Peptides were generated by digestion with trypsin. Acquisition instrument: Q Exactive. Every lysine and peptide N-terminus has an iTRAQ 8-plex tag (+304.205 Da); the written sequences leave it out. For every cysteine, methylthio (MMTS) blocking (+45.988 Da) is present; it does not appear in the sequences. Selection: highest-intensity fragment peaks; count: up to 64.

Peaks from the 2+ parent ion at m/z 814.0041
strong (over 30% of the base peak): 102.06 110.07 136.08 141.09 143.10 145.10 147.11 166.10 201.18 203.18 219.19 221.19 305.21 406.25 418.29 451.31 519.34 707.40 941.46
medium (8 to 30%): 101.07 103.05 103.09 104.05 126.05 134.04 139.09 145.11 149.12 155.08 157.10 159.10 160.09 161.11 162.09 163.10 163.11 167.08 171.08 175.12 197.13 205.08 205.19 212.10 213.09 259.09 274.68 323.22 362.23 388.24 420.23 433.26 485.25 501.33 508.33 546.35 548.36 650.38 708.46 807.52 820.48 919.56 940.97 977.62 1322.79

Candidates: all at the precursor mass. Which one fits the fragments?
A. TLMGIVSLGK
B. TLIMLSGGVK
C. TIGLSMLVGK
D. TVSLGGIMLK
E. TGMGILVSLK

TLMGIVSLGK (A).

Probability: 99%
Ions assigned:
451.31,y1
508.33,y2
807.52,y5
977.62,y7
406.25,b1
519.34,b2
650.38,b3
707.40,b4
820.48,b5
919.56,b6
501.33,b2-18
104.05,imm(M)